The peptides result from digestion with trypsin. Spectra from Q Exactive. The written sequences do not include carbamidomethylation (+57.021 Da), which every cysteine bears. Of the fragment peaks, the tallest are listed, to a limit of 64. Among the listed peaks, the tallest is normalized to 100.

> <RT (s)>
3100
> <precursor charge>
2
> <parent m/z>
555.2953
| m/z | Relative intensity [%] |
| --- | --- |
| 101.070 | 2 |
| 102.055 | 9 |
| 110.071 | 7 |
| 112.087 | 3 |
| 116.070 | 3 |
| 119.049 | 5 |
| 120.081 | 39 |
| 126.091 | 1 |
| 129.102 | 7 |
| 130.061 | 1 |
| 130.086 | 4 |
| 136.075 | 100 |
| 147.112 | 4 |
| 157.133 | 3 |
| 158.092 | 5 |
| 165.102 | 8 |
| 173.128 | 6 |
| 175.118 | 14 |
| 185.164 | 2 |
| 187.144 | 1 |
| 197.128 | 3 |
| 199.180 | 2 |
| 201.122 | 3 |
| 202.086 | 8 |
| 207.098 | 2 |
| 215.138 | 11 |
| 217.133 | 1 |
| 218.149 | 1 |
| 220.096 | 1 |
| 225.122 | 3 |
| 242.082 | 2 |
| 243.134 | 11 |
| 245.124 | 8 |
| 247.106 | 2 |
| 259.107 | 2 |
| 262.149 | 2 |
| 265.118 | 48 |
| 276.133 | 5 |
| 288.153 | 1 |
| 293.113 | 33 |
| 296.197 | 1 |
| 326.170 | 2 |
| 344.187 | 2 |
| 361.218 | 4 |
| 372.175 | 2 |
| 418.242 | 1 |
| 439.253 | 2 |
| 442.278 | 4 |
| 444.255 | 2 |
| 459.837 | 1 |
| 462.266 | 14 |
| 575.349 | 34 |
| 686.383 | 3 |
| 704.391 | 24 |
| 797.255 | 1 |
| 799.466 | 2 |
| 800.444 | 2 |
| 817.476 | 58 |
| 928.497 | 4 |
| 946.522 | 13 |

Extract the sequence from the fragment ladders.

The precursor has m/z 555.2953 and charge 2+, which gives a neutral mass of 1108.576 Da.

y ladder (C-terminus first), start = water + proton (19.018):
y1 175.118: +156.100 = R
y2 262.149: +87.031 = S
y3 361.218: +99.069 = V
y4 462.266: +101.048 = T
y5 575.349: +113.083 = L/I
y6 704.391: +129.042 = E
y7 817.476: +113.085 = L/I
y8 946.522: +129.046 = E
Final y -> MH+: 163.06 = Y

YELELTVSR, calculated mass 1108.576 Da, is the peptide that was matched. The masses do not tell L from I, so that choice is not read from the ladders.

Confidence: 0.99
Assignments:
mz,ion
175.118,y1 +R
262.149,y2 +S
361.218,y3 +V
462.266,y4 +T
575.349,y5 +L
704.391,y6 +E
817.476,y7 +L
946.522,y8 +E
293.113,b2 +YE
158.092,y1-17
245.124,y2-17
444.255,y4-18
686.383,y6-18
799.466,y7-18
800.444,y7-17
265.118,a2
173.128,internal-TV-28
187.144,internal-LT-28
197.128,internal-LT-18
201.122,internal-TV
215.138,internal-LT
225.122,internal-EL-18
243.134,internal-EL
288.153,internal-TVS
372.175,internal-ELE
102.055,imm E
112.087,imm R-17
136.075,imm Y